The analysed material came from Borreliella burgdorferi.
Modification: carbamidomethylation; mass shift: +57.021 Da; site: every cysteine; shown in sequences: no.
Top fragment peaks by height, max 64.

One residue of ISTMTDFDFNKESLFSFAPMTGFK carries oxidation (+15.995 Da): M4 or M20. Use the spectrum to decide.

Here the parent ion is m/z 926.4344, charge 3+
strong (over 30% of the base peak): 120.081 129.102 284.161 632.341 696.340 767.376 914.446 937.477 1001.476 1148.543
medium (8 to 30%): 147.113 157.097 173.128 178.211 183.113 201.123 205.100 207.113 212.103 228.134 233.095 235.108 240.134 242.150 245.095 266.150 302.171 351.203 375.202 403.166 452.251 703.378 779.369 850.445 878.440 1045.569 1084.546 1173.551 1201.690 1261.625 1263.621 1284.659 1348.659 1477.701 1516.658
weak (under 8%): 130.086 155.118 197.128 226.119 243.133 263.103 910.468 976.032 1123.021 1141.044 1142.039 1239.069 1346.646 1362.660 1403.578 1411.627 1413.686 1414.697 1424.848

It is M20, and not M4, that fits y6 at 696.340, y7 at 767.376 and y9 at 1001.476. site: M20 | peptide: ISTMTDFDFNKESLFSFAPM[Oxidation]TGFK.

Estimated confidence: confident
Fragment assignments:
147.113  y1
351.203  y3
452.251  y4
696.340  y6
767.376  y7
914.446  y8
1001.476  y9
1148.543  y10
1261.625  y11
1348.659  y12
1477.701  y13
201.123  b2
302.171  b3
1516.658  b13
129.102  y1-18
130.086  y1-17
632.341  y6-64
703.378  y7-64
850.445  y8-64
937.477  y9-64
1084.546  y10-64
1284.659  y12-64
1413.686  y13-64
183.113  b2-18
284.161  b3-18
1411.627  b12-18
173.128  a2
205.100  int GF
207.113  int FS-28
233.095  int TM
235.108  int FS
245.095  int PM[Oxidation]
263.103  int DF
403.166  int PM[Oxidation]TG
120.081  immonium F
1414.697  y13-64 iso1